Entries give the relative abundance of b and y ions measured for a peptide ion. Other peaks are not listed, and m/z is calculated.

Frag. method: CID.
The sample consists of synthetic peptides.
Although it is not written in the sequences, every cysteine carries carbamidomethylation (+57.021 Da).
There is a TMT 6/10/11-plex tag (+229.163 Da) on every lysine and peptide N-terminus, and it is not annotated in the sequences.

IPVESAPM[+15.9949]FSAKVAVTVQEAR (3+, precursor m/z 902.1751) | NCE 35
1181.635 -- 100 <y20++>;
343.254 -- 23 <b1>;
866.989 -- 12 <b12++>;
1230.185 -- 12 <b19++>;
873.479 -- 8 <y8>;
940.019 -- 8 <y15++>;
703.373 -- 4 <y6>;
826.487 -- 4 <b6>;
1001.576 -- 4 <b15++>;
1019.054 -- 4 <y17++>;
1083.575 -- 4 <y18++>

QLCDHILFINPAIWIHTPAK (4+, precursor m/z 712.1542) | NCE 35
544.366 -- 100 <y3>;
925.548 -- 84 <y14++>;
442.218 -- 82 <b5++>;
768.084 -- 77 <b17+++>;
555.302 -- 76 <b7++>;
883.429 -- 67 <b5>;
628.837 -- 64 <b8++>;
498.760 -- 61 <b6++>;
742.400 -- 56 <b10++>;
681.908 -- 48 <y10++>;
645.413 -- 46 <y4>;
685.379 -- 36 <b9++>;
782.472 -- 32 <y5>;
869.006 -- 29 <y13++>;
795.472 -- 27 <y12++>;
376.276 -- 25 <y1>;
976.027 -- 24 <b14++>;
734.401 -- 18 <b16+++>;
826.445 -- 18 <b12++>;
655.063 -- 17 <y15+++>;
738.930 -- 17 <y11++>;
1032.569 -- 16 <b15++>;
746.370 -- 15 <b4>;
700.749 -- 10 <y16+++>;
541.321 -- 8 <y7++>;
824.114 -- 8 <b19+++>;
982.090 -- 7 <y15++>;
1081.636 -- 7 <y7>;
597.863 -- 6 <y8++>;
895.556 -- 6 <y6>;
633.382 -- 5 <y9++>;
391.740 -- 4 <y5++>;
447.313 -- 4 <y2>;
530.650 -- 4 <y12+++>;
617.368 -- 4 <y14+++>;
631.344 -- 4 <b3>;
790.926 -- 4 <b11++>;
1194.720 -- 4 <y8>;
1265.757 -- 4 <y9>;
448.282 -- 3 <y6++>;
471.313 -- 3 <b2>;
579.673 -- 3 <y13+++>;
1369.750 -- 3 <b9>;
792.435 -- 2 <y18+++>;
996.513 -- 2 <b6>;
1109.598 -- 2 <b7>;
358.229 -- 1 <b1>;
361.217 -- 1 <y7+++>;
422.590 -- 1 <y9+++>;
830.129 -- 1 <y19+++>;
1108.133 -- 1 <y17++>

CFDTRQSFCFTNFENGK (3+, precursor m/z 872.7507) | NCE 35
982.978 -- 100 <y14++>;
652.296 -- 59 <b3>;
840.379 -- 36 <b11++>;
823.451 -- 9 <y5>;
897.401 -- 9 <b12++>;
547.340 -- 8 <y3>;
854.404 -- 8 <y12++>;
676.383 -- 7 <y4>;
1092.477 -- 7 <b15++>;
970.935 -- 6 <b13++>;
1035.456 -- 6 <b14++>;
433.297 -- 5 <y2>;
937.494 -- 5 <y6>;
1185.610 -- 5 <y8>;
716.321 -- 4 <b9++>;
790.374 -- 4 <y11++>;
1038.542 -- 4 <y7>;
1114.026 -- 4 <y16++>;
376.276 -- 3 <y1>;
1120.988 -- 3 <b16++>;
390.201 -- 2 <b1>;
455.226 -- 2 <b5++>;
537.269 -- 2 <b2>;
636.306 -- 2 <b8++>;
753.344 -- 2 <b4>;
932.454 -- 2 <y13++>;
1037.504 -- 2 <b6>;
1040.491 -- 2 <y15++>;
1345.641 -- 2 <y9>;
519.775 -- 1 <y7++>;
1271.604 -- 1 <b8>